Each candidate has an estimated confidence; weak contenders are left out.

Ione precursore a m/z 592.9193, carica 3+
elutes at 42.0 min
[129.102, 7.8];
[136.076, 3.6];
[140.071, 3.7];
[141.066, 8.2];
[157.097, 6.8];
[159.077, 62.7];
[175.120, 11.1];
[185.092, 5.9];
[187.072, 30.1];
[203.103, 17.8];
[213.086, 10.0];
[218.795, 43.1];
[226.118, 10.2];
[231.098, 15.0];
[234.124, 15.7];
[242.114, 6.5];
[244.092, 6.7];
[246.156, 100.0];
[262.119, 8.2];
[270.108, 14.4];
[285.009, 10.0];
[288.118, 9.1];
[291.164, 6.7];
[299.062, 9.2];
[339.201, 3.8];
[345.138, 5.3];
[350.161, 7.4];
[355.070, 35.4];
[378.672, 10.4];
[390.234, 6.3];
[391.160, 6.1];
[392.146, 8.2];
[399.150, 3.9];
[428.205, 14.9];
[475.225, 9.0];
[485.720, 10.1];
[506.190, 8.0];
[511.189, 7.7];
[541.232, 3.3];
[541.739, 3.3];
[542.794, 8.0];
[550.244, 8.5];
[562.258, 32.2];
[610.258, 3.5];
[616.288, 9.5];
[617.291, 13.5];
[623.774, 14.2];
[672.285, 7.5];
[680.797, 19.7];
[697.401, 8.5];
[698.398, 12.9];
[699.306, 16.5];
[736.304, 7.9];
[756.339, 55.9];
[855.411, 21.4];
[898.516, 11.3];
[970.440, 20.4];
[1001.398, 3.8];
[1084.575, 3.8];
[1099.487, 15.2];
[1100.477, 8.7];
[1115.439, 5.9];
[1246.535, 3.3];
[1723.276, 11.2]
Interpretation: DATENFEDVGHSNDAR 99%
Formula: C71H105N23O31 | Mass error: +0.8 ppm | Matched intensity: 71% | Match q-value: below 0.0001 | Measured neutral mass: 1775.736 Da | Order taken from the database: D1-A2, N13-D14
Fragment ions:
[129.102, 7.8] (int(VG-CO));
[136.076, 3.6] (?);
[140.071, 3.7] (?);
[141.066, 8.2] (?);
[157.097, 6.8] (int(VG));
[159.077, 62.7] (a2);
[175.120, 11.1] (y1);
[185.092, 5.9] (?);
[187.072, 30.1] (b2);
[203.103, 17.8] (int(TE-CO));
[213.086, 10.0] (int(TE-H2O));
[218.795, 43.1] (?);
[226.118, 10.2] (?);
[231.098, 15.0] (int(TE));
[234.124, 15.7] (int(NF-CO));
[242.114, 6.5] (?);
[244.092, 6.7] (int(EN));
[246.156, 100.0] (y2);
[262.119, 8.2] (int(NF));
[270.108, 14.4] (b3-H2O);
[285.009, 10.0] (?);
[288.118, 9.1] (b3);
[291.164, 6.7] (?);
[299.062, 9.2] (?);
[339.201, 3.8] (?);
[345.138, 5.3] (int(TEN));
[350.161, 7.4] (y6 2+);
[355.070, 35.4] (?);
[378.672, 10.4] (y7 2+);
[390.234, 6.3] (?);
[391.160, 6.1] (int(ENF));
[392.146, 8.2] (int(FED));
[399.150, 3.9] (b4-H2O);
[428.205, 14.9] (y8 2+);
[475.225, 9.0] (y4);
[485.720, 10.1] (y9 2+);
[506.190, 8.0] (int(NFED));
[511.189, 7.7] (?);
[541.232, 3.3] (y10-H2O 2+);
[541.739, 3.3] (y10-H2O 2+ M+1);
[542.794, 8.0] (?);
[550.244, 8.5] (y10 2+);
[562.258, 32.2] (y5);
[610.258, 3.5] (?);
[616.288, 9.5] (?);
[617.291, 13.5] (?);
[623.774, 14.2] (y11 2+);
[672.285, 7.5] (y12-NH3 2+);
[680.797, 19.7] (y12 2+);
[697.401, 8.5] (?);
[698.398, 12.9] (?);
[699.306, 16.5] (y6);
[736.304, 7.9] (y13-H2O 2+);
[756.339, 55.9] (y7);
[855.411, 21.4] (y8);
[898.516, 11.3] (?);
[970.440, 20.4] (y9);
[1001.398, 3.8] (?);
[1084.575, 3.8] (?);
[1099.487, 15.2] (y10);
[1100.477, 8.7] (?);
[1115.439, 5.9] (?);
[1246.535, 3.3] (y11);
[1723.276, 11.2] (?)

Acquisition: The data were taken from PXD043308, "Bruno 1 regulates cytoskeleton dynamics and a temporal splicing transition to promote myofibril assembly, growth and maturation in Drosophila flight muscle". Biological source: Drosophila melanogaster. Recorded for this sample: material: flight muscle. The enzyme used for digestion was trypsin. Instrument = Q Exactive HF; fragmentation = HCD.